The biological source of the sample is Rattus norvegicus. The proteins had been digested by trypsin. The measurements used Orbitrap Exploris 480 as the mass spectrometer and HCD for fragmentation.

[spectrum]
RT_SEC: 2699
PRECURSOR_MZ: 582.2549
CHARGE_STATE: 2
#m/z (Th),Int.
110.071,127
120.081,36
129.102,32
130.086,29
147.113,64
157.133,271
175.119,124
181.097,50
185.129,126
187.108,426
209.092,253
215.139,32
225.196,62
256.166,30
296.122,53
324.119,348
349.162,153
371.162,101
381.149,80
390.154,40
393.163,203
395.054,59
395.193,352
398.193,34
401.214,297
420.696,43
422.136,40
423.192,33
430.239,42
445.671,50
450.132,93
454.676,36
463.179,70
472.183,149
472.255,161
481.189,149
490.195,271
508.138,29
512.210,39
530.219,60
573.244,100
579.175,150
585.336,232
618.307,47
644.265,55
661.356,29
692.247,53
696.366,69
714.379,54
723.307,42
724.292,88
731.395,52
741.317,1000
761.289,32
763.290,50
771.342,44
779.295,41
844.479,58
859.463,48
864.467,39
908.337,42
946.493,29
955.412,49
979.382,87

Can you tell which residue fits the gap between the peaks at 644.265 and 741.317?
Delta = 97.052; match: proline (P) (residue mass 97.053).

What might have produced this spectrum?
(-17.03)-QPDVPNHPC(+45.99)K, 0.99

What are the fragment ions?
[(147.113, "y1 +K"), (393.163, "y3 +PC(+45.99)"), (530.219, "y4 +H"), (644.265, "y5 +N"), (741.317, "y6 +P"), (371.162, "y6++"), (420.696, "y7++ +V"), (955.412, "y8 +D"), (209.092, "b2 +(-17.03)-QP"), (324.119, "b3 +D"), (771.342, "b7"), (129.102, "y1-H2O"), (130.086, "y1-NH3"), (512.210, "y4-H2O"), (724.292, "y6-NH3"), (181.097, "a2"), (296.122, "a3"), (573.244, "prec-H2O++"), (349.162, "internal-PNH"), (110.071, "imm(H)")]

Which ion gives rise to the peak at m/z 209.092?
The peak at m/z 209.092 belongs to b2, i.e. the first 2 residues (QP), charge 1+.